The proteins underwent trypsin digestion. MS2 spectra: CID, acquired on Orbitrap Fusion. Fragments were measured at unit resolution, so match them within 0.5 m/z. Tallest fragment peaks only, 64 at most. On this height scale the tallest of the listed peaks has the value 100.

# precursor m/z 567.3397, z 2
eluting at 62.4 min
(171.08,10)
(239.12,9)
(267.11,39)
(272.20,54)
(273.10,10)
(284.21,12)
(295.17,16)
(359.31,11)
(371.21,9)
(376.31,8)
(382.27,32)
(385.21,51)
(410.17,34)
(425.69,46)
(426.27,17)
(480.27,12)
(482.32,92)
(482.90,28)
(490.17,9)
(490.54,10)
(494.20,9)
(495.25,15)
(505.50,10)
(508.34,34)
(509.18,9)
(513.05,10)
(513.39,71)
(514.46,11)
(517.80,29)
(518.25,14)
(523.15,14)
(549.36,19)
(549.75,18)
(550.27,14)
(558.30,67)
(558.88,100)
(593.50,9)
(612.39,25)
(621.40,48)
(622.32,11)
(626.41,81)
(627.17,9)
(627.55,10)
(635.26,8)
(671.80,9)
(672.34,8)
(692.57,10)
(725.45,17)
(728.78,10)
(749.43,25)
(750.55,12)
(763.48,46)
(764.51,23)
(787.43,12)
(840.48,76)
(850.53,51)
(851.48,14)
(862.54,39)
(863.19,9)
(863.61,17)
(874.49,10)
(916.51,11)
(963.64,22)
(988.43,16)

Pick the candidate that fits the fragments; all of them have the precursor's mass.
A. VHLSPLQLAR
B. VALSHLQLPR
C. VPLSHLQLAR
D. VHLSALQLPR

B
How many b and y ions does each candidate match? 3 for A, 19 for B, 3 for C and 10 for D.

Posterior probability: 0.99
Annotated peaks: 171.08 = b2 | 272.20 = y2 | 284.21 = b3 | 371.21 = b4 | 382.27 = y6(2+) | 385.21 = y3 | 425.69 = y7(2+) | 480.27 = a5 or b9(2+) | 482.32 = y8(2+) | 495.25 = y4-18 | 508.34 = b5 | 509.18 = b5+i | 513.39 = y4 | 514.46 = y4+i | 517.80 = y9(2+) | 558.30 = p-18(2+) | 621.40 = b6 | 622.32 = b6+i | 626.41 = y5 | 749.43 = b7 | 750.55 = b7+i | 763.48 = y6 | 764.51 = y6+i | 850.53 = y7 | 851.48 = y7+i | 862.54 = b8 | 963.64 = y8